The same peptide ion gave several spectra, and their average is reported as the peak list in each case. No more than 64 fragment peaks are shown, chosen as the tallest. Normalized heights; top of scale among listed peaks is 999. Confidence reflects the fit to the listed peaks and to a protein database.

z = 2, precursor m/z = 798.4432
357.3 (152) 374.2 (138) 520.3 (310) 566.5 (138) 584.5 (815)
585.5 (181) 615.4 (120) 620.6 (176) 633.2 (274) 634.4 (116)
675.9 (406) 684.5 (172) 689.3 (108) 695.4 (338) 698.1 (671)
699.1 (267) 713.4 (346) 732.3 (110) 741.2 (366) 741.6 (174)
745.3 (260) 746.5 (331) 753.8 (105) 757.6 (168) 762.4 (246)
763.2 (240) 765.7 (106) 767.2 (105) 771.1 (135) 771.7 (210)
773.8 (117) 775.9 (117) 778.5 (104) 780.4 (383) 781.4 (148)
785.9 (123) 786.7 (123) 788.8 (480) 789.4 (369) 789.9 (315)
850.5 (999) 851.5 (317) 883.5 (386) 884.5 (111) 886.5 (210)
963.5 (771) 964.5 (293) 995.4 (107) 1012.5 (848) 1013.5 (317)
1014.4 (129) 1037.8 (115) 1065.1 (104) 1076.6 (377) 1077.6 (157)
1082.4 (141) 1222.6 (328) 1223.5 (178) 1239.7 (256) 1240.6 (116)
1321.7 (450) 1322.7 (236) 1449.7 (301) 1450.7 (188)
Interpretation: DIQYLLHEPIVQK (near certain)
Elemental formula: C74H118N18O21 | Share of listed intensity explained: 62% | Bonds covered: 11 of 12 | Organism: Schizosaccharomyces pombe
Peaks accounted for: 357.3 [b3 or y6(2+)], 374.2 [y3], 520.3 [b4], 584.5 [y5], 585.5 [y5 iso1], 615.4 [b5-H2O], 620.6 [y10(2+)], 633.2 [b5], 684.5 [y11(2+)], 713.4 [y6], 741.2 [y12(2+)], 746.5 [b6], 789.4 [precursor-H2O(2+)], 850.5 [y7], 851.5 [y7 iso1], 883.5 [b7], 884.5 [b7 iso1], 963.5 [y8], 964.5 [y8 iso1], 995.4 [b8-NH3], 1012.5 [b8], 1013.5 [b8 iso1], 1076.6 [y9], 1077.6 [y9 iso1], 1222.6 [b10], 1223.5 [b10 iso1], 1239.7 [y10], 1240.6 [y10 iso1], 1321.7 [b11], 1322.7 [b11 iso1], 1449.7 [b12], 1450.7 [b12 iso1]

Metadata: The sample is from Schizosaccharomyces pombe. The spectra were recorded with CID fragmentation. The fragment scans are low resolution (about ±0.5 m/z).